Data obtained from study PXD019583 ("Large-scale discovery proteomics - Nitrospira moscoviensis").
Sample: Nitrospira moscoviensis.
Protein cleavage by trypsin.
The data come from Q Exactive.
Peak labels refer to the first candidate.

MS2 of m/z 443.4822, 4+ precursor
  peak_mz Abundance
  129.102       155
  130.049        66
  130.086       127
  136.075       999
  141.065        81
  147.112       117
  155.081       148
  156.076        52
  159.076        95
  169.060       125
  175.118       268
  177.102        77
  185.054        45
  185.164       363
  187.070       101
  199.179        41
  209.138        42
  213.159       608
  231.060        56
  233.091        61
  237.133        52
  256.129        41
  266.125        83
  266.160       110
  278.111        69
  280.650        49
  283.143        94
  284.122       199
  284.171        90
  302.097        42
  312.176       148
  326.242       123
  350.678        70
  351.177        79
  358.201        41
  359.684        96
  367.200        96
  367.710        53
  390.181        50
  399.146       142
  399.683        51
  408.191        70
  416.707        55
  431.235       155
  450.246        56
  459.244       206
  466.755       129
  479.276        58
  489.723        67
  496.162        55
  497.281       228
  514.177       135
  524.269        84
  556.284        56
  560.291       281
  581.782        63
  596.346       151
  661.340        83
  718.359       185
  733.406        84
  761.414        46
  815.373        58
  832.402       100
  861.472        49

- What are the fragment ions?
  y1 = 147.112; y2 = 284.171; y5 = 497.281; y6 = 596.346; y7 = 733.406; y9 = 861.472; y9(2+) = 431.235; y10(2+) = 466.755; y11(2+) = 524.269; y12(2+) = 581.782; b2 = 213.159; b3 = 326.242; y1-18 = 129.102; y1-17 = 130.086; y2-18 = 266.160; a2 = 185.164; int GAH = 266.125; int PGE = 284.122; int GED = 302.097; int HVGG = 351.177; int PGED = 399.146; int PGEDD = 514.177

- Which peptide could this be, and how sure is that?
  - VLIPGEDDAGAHVGGVHK, 99%

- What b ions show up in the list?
  b2 and b3.

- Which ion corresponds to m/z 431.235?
  The peak at m/z 431.235 belongs to y9(2+), i.e. the last 9 residues (GAHVGGVHK), charge 2+.

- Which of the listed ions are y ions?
  y1, y2, y5, y6, y7, y9, y10, y11 and y12.

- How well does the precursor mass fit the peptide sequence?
  The m/z calculates to 443.4838, so the error is -3.6 ppm.